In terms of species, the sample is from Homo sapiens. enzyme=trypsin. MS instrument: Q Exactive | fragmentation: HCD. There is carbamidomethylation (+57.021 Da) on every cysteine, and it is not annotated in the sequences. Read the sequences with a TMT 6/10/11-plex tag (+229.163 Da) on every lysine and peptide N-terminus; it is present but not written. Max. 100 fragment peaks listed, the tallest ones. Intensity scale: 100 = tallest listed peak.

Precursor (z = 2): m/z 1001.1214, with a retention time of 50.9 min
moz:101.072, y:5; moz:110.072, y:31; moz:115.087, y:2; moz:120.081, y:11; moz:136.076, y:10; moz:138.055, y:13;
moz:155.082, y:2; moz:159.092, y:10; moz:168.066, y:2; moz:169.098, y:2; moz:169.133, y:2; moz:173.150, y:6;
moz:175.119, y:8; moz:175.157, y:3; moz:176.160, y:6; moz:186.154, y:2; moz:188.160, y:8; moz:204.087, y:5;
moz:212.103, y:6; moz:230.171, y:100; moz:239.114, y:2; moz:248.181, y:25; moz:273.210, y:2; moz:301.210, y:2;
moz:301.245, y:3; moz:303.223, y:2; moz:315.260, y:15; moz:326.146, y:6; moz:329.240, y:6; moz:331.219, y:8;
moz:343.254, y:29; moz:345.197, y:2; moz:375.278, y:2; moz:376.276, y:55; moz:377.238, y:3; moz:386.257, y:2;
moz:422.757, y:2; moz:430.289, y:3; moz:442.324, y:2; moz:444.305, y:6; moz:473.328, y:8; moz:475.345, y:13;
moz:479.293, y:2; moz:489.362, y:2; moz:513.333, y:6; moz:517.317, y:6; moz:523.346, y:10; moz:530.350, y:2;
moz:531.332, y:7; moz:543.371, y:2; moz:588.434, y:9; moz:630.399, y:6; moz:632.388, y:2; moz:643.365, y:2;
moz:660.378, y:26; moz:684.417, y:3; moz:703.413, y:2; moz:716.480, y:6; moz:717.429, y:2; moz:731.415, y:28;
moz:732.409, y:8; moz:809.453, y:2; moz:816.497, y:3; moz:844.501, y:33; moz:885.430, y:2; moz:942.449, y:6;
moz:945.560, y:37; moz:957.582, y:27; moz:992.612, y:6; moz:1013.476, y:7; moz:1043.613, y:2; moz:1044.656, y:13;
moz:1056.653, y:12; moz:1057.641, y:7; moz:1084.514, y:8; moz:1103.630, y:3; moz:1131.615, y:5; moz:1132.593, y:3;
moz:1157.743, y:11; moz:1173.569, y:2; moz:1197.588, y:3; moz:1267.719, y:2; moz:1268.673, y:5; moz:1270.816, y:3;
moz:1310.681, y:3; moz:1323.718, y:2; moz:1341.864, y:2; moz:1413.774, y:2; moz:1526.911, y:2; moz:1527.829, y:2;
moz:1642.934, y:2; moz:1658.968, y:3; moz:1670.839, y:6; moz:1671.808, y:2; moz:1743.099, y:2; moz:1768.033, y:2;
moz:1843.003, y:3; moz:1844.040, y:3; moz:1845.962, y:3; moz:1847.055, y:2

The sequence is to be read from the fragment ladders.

With m/z 1001.1214 and charge 2+, the precursor has a neutral mass of 2000.228 Da.

Start at 19.018 (water plus a proton) and follow the y series from the C-terminus:
y1 376.276: +357.258 = K(+229.16)
y2 475.345: +99.069 = V
y3 588.434: +113.089 = L/I
y4 716.480: +128.046 = Q
y 1044.656: +328.176 = a gap of unknown composition
y 1157.743: +113.087 = L/I
y 1270.816: +113.073 = L/I
y 1341.864: +71.048 = A
y 1658.968: +317.104 = a gap, perhaps M + W
MH+ minus the last y ion: 342.27 = L/I with the terminal +229.16

b series from the N-terminal end, starting value H+ (1.007):
b1 343.254: +342.247 = L/I with the terminal +229.16
b2 444.305: +101.051 = T
b3 531.332: +87.027 = S
b4 660.378: +129.046 = E
b5 731.415: +71.037 = A
b6 844.501: +113.086 = L/I
b7 957.582: +113.081 = L/I
b8 1056.653: +99.071 = V
b 1526.911: +470.258 = a gap of unknown composition
MH+ less water exceeds the last b ion by 456.31, corresponding to a gap, perhaps K(+229.16) + V

Across the two ladders, b 1056.653 to the complement of y 716.480: 229.11 = a gap, perhaps Q + T

Combined: LTSEALLV[gap 229.11]QLVK. These steps give only the mass of each gap. Leu and Ile weigh the same, so both are written L.

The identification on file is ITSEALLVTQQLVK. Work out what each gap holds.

TQ weighs 229.106, for the gap of 229.11.
The peptide's calculated mass is 2000.229 Da.

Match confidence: very high, 99%
Interpreted peaks: imm(Q) (101.072), tag ion (230.171), a1 (315.260), b1 (343.254), y1 (376.276), b2 (444.305), y2 (475.345), b3-18 (513.333), b3 (531.332), y3 (588.434), b4 (660.378), y4 (716.480), b5 (731.415), b6 (844.501), b7 (957.582), precursor-17^2+ (992.612), y7 (1044.656), b8 (1056.653), y8 (1157.743), y9 (1270.816), y10 (1341.864), b12 (1526.911), y13 (1658.968)